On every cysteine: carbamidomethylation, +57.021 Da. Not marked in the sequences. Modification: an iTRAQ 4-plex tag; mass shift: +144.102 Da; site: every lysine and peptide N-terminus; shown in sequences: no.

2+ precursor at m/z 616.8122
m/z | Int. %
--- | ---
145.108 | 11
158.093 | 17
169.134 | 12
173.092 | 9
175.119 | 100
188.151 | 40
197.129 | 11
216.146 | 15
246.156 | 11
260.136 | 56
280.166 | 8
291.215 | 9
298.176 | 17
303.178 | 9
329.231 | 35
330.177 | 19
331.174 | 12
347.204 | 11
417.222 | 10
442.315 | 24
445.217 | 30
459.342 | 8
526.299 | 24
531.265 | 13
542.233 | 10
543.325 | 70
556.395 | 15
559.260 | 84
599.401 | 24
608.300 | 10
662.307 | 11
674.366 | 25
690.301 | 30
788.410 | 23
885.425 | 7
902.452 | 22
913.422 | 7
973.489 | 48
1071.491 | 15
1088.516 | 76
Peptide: DANNMPVTAR - very strong, 99%
Formula: C47[13C]3H85N16[15N]O17S | Precursor mass error: -0.2 ppm | Intensity explained: 73% | Backbone bonds with an ion: 8 of 9 | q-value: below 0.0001 | Species: Mus musculus
Matched peaks: y_1 175.119 | b_4 559.260 | y_5 543.325 | b_1 260.136 | y_9 973.489 | b_3 445.217 | b_5 690.301 | y_6 674.366 | y_5-NH3 526.299 | y_7 788.410 | y_8 902.452 | y_3-NH3 330.177 | y_1-NH3 158.093 | internal-PVT 298.176 | a_4 531.265 | b_2 331.174 | internal-PV-CO 169.134 | intact tag 145.108 | y_2 246.156 | y_3 347.204 | a_5 662.307 | internal-PV 197.129 | b_4-NH3 542.233 | parent-NH3^2 608.300 | a_3 417.222 | a_2 303.178 | internal-TA 173.092 | internal-PVT-H2O 280.166 | y_8-NH3 885.425

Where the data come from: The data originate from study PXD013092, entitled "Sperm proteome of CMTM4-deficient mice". The specimen is from Mus musculus. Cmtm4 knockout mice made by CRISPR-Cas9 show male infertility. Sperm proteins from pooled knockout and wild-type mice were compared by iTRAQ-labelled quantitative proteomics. Digestion enzyme: trypsin. The spectra were recorded on Q Exactive.